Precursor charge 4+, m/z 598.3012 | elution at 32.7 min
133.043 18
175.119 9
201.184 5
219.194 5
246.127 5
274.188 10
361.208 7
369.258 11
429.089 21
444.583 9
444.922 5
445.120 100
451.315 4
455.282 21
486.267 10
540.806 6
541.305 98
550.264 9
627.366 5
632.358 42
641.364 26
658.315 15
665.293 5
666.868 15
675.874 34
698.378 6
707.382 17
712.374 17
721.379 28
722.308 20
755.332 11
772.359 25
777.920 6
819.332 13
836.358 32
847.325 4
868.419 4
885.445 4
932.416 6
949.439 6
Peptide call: (itraq8)-K(itraq8)GDGDLSC(cam)INGDM(ox)EVR
Est. probability: 99%
Modified residues: an iTRAQ 8-plex tag on the N-terminus, an iTRAQ 8-plex tag on K1, carbamidomethylation on C8 and oxidation on M13
Calculated monoisotopic mass: 2389.1827 Da
Matched intensity: 62%
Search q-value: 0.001
Order taken from the database: G2-D3, G4-D5, L6-S7, M13-E14
Explained peaks:
133.043 18 immonium C(cam)
175.119 9 y1
201.184 5 none
219.194 5 none
246.127 5 none
274.188 10 y2
361.208 7 none
369.258 11 b1^2
429.089 21 none
444.583 9 none
444.922 5 none
445.120 100 none
451.315 4 none
455.282 21 b3^2
486.267 10 y4-64
540.806 6 none
541.305 98 b5^2
550.264 9 y4
627.366 5 none
632.358 42 b7-18^2
641.364 26 b7^2
658.315 15 y6-64
665.293 5 y5
666.868 15 none
675.874 34 none
698.378 6 none
707.382 17 none
712.374 17 b8-18^2
721.379 28 b8^2
722.308 20 y6
755.332 11 none
772.359 25 y7-64
777.920 6 b9^2
819.332 13 y7-17
836.358 32 y7
847.325 4 none
868.419 4 none
885.445 4 y8-64
932.416 6 y8-17
949.439 6 y8

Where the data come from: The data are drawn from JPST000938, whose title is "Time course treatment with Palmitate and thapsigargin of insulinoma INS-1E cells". This one is from Rattus rattus. The sample: material: INS-1E insulinoma cells; strain: INS-1E. Protease used: trypsin. Instrument: LTQ Orbitrap Velos, HCD.